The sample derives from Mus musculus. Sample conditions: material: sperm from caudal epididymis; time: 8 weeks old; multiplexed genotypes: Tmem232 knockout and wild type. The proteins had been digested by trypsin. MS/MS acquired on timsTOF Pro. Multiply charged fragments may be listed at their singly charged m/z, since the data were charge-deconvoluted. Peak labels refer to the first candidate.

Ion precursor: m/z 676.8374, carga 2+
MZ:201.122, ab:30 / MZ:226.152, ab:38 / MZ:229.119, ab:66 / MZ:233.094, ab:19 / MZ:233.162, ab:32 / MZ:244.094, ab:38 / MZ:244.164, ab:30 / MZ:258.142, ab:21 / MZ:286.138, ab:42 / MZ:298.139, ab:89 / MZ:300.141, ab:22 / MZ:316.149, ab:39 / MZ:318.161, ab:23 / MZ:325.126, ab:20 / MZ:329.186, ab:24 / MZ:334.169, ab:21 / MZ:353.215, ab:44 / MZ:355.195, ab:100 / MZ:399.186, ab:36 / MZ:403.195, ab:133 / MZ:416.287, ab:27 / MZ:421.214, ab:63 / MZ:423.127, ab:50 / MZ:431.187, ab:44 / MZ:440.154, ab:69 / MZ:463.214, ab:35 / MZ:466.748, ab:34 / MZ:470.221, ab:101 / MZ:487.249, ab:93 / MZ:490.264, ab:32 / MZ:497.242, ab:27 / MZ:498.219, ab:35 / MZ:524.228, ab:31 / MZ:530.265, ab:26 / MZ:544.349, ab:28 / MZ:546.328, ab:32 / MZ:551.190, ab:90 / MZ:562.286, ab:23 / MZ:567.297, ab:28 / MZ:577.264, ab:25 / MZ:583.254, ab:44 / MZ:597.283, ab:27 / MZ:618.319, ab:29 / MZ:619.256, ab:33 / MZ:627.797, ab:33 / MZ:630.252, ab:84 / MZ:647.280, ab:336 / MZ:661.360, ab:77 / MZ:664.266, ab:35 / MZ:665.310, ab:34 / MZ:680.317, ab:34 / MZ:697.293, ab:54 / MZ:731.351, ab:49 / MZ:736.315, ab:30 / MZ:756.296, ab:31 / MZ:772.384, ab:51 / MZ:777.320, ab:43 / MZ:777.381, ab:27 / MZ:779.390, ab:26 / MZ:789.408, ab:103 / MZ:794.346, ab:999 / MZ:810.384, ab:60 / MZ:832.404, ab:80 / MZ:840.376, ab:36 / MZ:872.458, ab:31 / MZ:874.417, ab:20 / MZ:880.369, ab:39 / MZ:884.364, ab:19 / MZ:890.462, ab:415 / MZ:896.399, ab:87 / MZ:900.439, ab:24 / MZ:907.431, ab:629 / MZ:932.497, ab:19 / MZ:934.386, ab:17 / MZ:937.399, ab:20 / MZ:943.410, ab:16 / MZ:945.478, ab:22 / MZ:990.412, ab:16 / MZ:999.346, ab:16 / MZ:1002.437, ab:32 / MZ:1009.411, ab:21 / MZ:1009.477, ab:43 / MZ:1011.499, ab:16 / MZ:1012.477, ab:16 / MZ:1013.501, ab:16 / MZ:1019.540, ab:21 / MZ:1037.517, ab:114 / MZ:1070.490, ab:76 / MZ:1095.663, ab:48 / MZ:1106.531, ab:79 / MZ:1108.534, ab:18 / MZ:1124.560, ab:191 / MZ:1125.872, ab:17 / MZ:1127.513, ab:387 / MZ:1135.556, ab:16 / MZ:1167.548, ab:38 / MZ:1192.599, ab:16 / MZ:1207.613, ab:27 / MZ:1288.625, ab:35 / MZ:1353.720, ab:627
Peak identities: 546.328 y(5)+, 661.360 y(6)+ +D, 789.408 y(7)+ +Q, 890.462 y(8)+ +T, 1037.517 y(9)+ +F, 1124.560 y(10)+ +S, 229.119 b(2)+ +DI, 316.149 b(3)+ +S, 463.214 b(4)+ +F, 258.142 y(2)-NH3+, 772.384 y(7)-NH3+, 872.458 y(8)-H2O+, 1106.531 y(10)-H2O+, 298.139 b(3)-H2O+, 201.122 a(2)+
Rank 1: DISFTQDTGLQK
Posterior probability: 99%
Molecular formula: C58H93N15O22 | Theoretical neutral mass: 1351.6620 Da | Mass error: -1.3 ppm | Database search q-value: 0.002 | Taxon: Mus musculus | Neutral mass: 1351.660 Da | Order taken from the database: D1-I2, T8-K12